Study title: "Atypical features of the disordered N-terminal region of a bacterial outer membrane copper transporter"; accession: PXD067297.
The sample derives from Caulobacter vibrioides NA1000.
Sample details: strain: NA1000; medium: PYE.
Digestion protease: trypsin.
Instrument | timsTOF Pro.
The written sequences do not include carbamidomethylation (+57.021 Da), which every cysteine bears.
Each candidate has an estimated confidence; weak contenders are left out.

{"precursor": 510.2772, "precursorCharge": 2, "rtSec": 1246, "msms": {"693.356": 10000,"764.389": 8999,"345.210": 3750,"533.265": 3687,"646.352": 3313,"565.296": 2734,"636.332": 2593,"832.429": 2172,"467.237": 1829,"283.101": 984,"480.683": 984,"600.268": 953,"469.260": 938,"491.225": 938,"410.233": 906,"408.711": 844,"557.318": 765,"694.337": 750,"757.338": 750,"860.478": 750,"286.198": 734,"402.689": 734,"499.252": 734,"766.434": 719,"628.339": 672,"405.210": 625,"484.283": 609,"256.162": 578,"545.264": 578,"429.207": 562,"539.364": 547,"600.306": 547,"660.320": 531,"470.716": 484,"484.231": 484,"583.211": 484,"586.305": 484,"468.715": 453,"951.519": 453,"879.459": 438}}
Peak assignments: 345.210 = y3, 565.296 = y5, 636.332 = y6, 693.356 = y7, 764.389 = y8, 256.162 = b3
Top candidate: AALAGAGYPTK
Assignment confidence: 99%
PTMs: none; Formula: C46H74N12O14; Calculated monoisotopic mass: 1018.5447 Da; Precursor mass error: -4.8 ppm; Bond coverage: 5 of 10; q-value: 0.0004; Neutral mass: 1018.540 Da